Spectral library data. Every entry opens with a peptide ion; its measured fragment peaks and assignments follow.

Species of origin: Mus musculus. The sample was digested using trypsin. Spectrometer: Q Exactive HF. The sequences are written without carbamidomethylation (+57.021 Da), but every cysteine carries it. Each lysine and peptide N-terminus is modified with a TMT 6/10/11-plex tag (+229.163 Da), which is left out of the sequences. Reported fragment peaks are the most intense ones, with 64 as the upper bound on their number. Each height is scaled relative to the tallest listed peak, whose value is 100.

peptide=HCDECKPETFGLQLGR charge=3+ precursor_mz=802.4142
- 101.071|4 immonium Q
- 110.072|8 immonium H
- 112.087|6 immonium R-NH3
- 116.071|6
- 120.081|4 immonium F
- 136.076|5
- 155.126|4
- 156.124|5
- 158.093|11 y(1)-NH3
- 158.136|4
- 159.133|4
- 173.150|10
- 175.119|28 y(1)
- 176.160|8
- 186.153|7
- 188.160|10
- 215.114|4 y(2)-NH3
- 230.171|100 cleaved tag
- 232.141|5 y(2)
- 331.218|15
- 339.235|9 a(1)
- 345.225|4 y(3)
- 359.213|33
- 367.230|13 b(1)
- 376.277|6
- 416.189|5
- 433.216|5
- 444.302|5
- 472.296|10
- 473.329|10
- 546.300|4
- 559.328|4
- 591.335|4
- 625.364|4
- 630.816|6
- 631.315|6
- 642.289|19 b(3)
- 643.388|5 y(6)
- 644.814|10 b(6)^2+
- 659.391|7
- 674.358|14
- 757.863|6 b(8)^2+
- 758.454|19
- 764.953|11
- 771.329|4 b(4)
- 790.459|4 y(7)
- 846.406|26
- 882.470|4 y(13)^2+
- 891.507|9 y(8)
- 910.430|6 b(11)^2+
- 930.502|19
- 931.358|4 b(5)
- 945.475|16
- 948.387|6
- 1020.502|4
- 1058.559|10
- 1117.605|21 y(10)
- 1124.551|5
- 1132.566|8
- 1245.647|6
- 1445.717|4
- 1446.722|9
- 1448.736|7
- 1449.741|9
Reliability: high

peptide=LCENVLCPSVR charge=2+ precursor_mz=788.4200
- 102.056|4 immonium E
- 110.072|9
- 112.087|5 immonium R-NH3
- 115.087|4
- 116.071|4
- 120.081|4
- 133.043|10 immonium C(cam)
- 136.076|4
- 158.093|8 y(1)-NH3
- 159.113|3
- 167.082|5 internal PS-H2O
- 173.150|6
- 175.119|33 y(1)
- 176.160|5
- 182.093|10
- 185.092|5 internal PS
- 186.153|7
- 188.160|7
- 210.088|3
- 229.167|5
- 230.171|100 cleaved tag
- 257.161|4 y(2)-NH3
- 266.150|4
- 267.109|5
- 274.188|3 y(2)
- 290.081|4 internal CE
- 315.260|17 a(1)
- 343.255|19 b(1)
- 345.122|3 internal CPS
- 376.276|17
- 396.152|5
- 404.124|9 internal CEN
- 441.246|16 y(4)-NH3
- 458.273|14 y(4)
- 475.290|4 a(2)
- 475.345|3
- 476.348|4
- 503.193|5 internal CENV
- 503.286|9 b(2)
- 601.280|4 y(5)-NH3
- 604.335|6 a(3)
- 618.304|6 y(5)
- 632.329|10 b(3)
- 675.361|3
- 718.378|6 a(4)
- 731.388|6 y(6)
- 743.416|4
- 746.372|36 b(4)
- 817.446|11 a(5)
- 830.458|5 y(7)
- 845.441|28 b(5)
- 944.501|9 y(8)
- 958.525|14 b(6)
- 1027.551|4
- 1073.542|5 y(9)
- 1118.557|5 b(7)
- 1233.572|11 y(10)
- 1346.655|5
- 1401.673|3
- 1403.688|4
- 1417.697|4
- 1418.694|16
- 1420.705|12
- 1421.705|14
Reliability: high

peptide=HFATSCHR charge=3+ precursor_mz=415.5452
- 102.056|1
- 103.055|3
- 110.061|4
- 110.072|24 immonium H
- 112.088|2 immonium R-NH3
- 113.071|1
- 115.087|1
- 116.071|2
- 120.081|100 immonium F
- 133.044|3 immonium C(cam)
- 143.118|1
- 155.093|1
- 156.077|2
- 157.109|1 y(1)-H2O
- 158.093|5 y(1)-NH3
- 170.121|17
- 173.150|5
- 175.119|26 y(1)
- 175.157|1
- 176.160|5
- 180.089|1
- 184.119|9 b(1)^2+
- 186.153|3
- 188.160|1
- 198.633|5
- 212.630|5
- 229.168|1
- 230.171|46 cleaved tag
- 243.150|9
- 252.146|5
- 253.076|1
- 255.174|3
- 257.653|4 b(2)^2+
- 276.110|1
- 277.141|1
- 278.126|1
- 280.125|1 y(4)^2+
- 281.071|2
- 293.674|4
- 295.152|6 y(2)-NH3
- 298.097|4 internal CH
- 298.666|2
- 301.208|1
- 312.178|6 y(2)
- 331.218|3
- 339.235|17 a(1)
- 340.201|1
- 359.213|3
- 366.227|3
- 367.230|67 b(1)
- 376.277|6
- 455.183|2 y(3)-NH3
- 459.277|2
- 459.314|7
- 472.210|8 y(3)
- 486.303|4 a(2)
- 514.299|9 b(2)
- 542.216|2 y(4)-NH3
- 559.242|13 y(4)
- 559.323|1
- 585.335|2 b(3)
- 643.268|1 y(5)-NH3
- 660.289|10 y(5)
- 731.326|4 y(6)
Reliability: high

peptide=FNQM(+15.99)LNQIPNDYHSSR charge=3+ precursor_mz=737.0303
- 101.071|17 immonium Q
- 110.072|47 immonium H
- 132.077|11
- 136.076|6 immonium Y
- 158.093|5 y(1)-NH3
- 175.119|19 y(1)
- 209.056|5
- 212.103|9 internal PN
- 225.099|10 internal HS
- 226.083|14
- 228.135|7 internal LN
- 230.171|50 cleaved tag
- 243.109|10 internal NQ
- 246.145|8
- 248.181|8
- 254.658|10
- 262.152|8 y(2)
- 296.177|6
- 301.130|18 internal YH
- 310.174|18
- 327.130|23 internal PND
- 329.182|12
- 349.184|15 y(3)
- 349.245|7 a(1)
- 351.692|13
- 375.177|5
- 376.276|13
- 377.239|17 b(1)
- 383.692|36
- 388.162|6 internal YHS
- 394.237|9
- 442.747|7
- 462.199|8
- 465.257|13
- 469.215|6 y(4)-NH3
- 486.243|15 y(4)
- 490.194|8 internal PNDY
- 491.282|40 b(2)
- 508.309|30
- 520.773|5
- 529.286|7
- 591.348|16 a(3)
- 599.261|8
- 602.314|5 b(3)-NH3
- 612.318|7
- 619.341|100 b(3)
- 627.255|9 internal PNDYH
- 649.306|59 y(5)
- 674.384|10
- 702.378|33 b(4)-CH4SO
- 764.333|12 y(6)
- 766.377|43 b(4)
- 787.468|6
- 815.463|13 b(5)-CH4SO
- 878.380|10 y(7)
- 879.461|11 b(5)
- 929.507|21 b(6)-CH4SO
- 946.528|8
- 957.418|9 y(8)-H2O
- 958.407|11 y(8)-NH3
- 975.430|92 y(8)
- 993.503|11 b(6)
- 1057.567|12 b(7)-CH4SO
- 1088.513|5 y(9)
Reliability: high

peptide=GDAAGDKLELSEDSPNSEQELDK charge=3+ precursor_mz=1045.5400
- 110.072|11
- 173.150|6
- 175.119|9
- 176.160|7
- 186.153|5
- 188.160|8
- 212.104|6 internal PN
- 229.168|5
- 230.171|100 cleaved tag
- 287.192|6 b(1)
- 375.274|4
- 376.276|78 y(1)
- 402.219|36 b(2)
- 435.334|8
- 453.345|31
- 473.258|9 b(3)
- 473.331|5
- 491.304|20 y(2)
- 537.304|10 b(7)^2+
- 544.294|8 b(4)
- 579.850|8
- 593.848|9 b(8)^2+
- 604.389|18 y(3)
- 644.368|10
- 657.868|4
- 658.368|29 b(9)^2+
- 700.037|6
- 700.371|8
- 700.913|5
- 714.912|14 b(10)^2+
- 716.343|41 b(6)
- 733.431|13 y(4)
- 744.422|5
- 758.426|8 b(11)^2+
- 786.959|4
- 789.930|7
- 822.947|10 b(12)^2+
- 832.454|5
- 844.468|7 y(5)-NH3
- 849.955|7
- 861.489|9 y(5)
- 871.452|6 b(13)-H2O^2+
- 879.959|4
- 880.462|40 b(13)^2+
- 888.453|5
- 909.987|5
- 914.972|6 b(14)-H2O^2+
- 923.976|9 b(14)^2+
- 972.514|4
- 990.533|5 y(6)
- 1029.531|7 b(16)^2+
- 1039.867|4 precursor-NH3^3+
- 1050.055|6
- 1073.600|4 b(7)
- 1077.567|9 y(7)
- 1191.608|5 y(8)
- 1288.659|14 y(9)
- 1315.731|6 b(9)
- 1358.703|6
- 1375.697|13 y(10)
- 1490.734|5 y(11)
- 1604.794|4
- 1605.797|5
- 1759.935|6
Reliability: high